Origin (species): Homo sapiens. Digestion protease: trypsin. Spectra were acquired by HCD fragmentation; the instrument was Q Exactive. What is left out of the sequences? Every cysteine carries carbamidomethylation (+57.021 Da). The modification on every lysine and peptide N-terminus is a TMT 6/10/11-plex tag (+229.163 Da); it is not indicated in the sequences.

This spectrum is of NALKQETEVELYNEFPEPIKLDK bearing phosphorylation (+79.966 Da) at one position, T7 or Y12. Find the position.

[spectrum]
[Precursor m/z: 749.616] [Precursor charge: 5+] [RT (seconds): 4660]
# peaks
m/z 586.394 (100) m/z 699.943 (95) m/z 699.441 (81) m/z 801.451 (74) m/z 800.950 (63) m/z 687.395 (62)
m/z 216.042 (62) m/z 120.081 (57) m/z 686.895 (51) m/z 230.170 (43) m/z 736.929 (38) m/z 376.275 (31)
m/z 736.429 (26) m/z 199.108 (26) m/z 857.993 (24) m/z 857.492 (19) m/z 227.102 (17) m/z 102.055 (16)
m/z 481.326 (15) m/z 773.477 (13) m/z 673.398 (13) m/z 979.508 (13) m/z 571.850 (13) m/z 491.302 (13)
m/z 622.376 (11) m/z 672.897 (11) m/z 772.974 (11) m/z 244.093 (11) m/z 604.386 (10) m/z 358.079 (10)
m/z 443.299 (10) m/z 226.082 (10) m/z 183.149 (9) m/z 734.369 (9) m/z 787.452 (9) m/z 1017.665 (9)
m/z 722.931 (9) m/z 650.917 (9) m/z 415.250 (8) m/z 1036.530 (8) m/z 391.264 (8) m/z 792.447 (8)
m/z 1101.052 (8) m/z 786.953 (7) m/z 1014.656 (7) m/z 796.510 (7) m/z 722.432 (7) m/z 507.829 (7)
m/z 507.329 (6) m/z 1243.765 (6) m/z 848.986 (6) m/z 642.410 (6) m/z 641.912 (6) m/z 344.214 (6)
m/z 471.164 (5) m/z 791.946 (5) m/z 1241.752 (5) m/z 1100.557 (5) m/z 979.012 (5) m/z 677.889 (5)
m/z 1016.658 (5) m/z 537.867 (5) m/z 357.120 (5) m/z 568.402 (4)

The evidence from b8(2+) at 686.895, b9(2+) at 736.429 and b10(2+) at 800.950 fits Y12 and not T7. So it is Y12: NALKQETEVELY[Phospho]NEFPEPIKLDK.

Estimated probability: 0.99
What each peak is:
m/z 102.055: Imm-E
m/z 120.081: Imm-F
m/z 199.108: int(PE-CO)
m/z 216.042: Imm-Y(ph)
m/z 226.082: int(NE-H2O)
m/z 227.102: int(PE)
m/z 230.170: tag ion
m/z 244.093: int(NE)
m/z 344.214: b1
m/z 357.120: int(LY[Phospho])
m/z 358.079: int(Y[Phospho]N)
m/z 376.275: y1
m/z 391.264: y6(3+)
m/z 415.250: b2
m/z 443.299: b4(2+)
m/z 471.164: int(LY[Phospho]N)
m/z 481.326: y4(2+)
m/z 491.302: y2
m/z 507.329: b5(2+)
m/z 507.829: b5(2+) iso1
m/z 537.867: y5(2+)
m/z 568.402: int(PIK)
m/z 571.850: b6(2+)
m/z 586.394: y6(2+)
m/z 604.386: y3
m/z 622.376: b7(2+)
m/z 641.912: y7-H2O(2+)
m/z 642.410: y7-H2O(2+) iso1
m/z 650.917: y7(2+)
m/z 677.889: b8-H2O(2+)
m/z 686.895: b8(2+)
m/z 687.395: b8(2+) iso1
m/z 699.441: y8(2+)
m/z 699.943: y8(2+) iso1
m/z 736.429: b9(2+)
m/z 736.929: b9(2+) iso1
m/z 772.974: y9(2+)
m/z 773.477: y9(2+) iso1
m/z 791.946: b10-H2O(2+)
m/z 792.447: b10-H2O(2+) iso1
m/z 796.510: int(PIKLD)
m/z 800.950: b10(2+)
m/z 801.451: b10(2+) iso1
m/z 848.986: b11-NH3(2+)
m/z 857.492: b11(2+)
m/z 857.993: b11(2+) iso1
m/z 979.012: b12(2+)
m/z 1100.557: b14(2+)
m/z 1101.052: b14(2+) iso1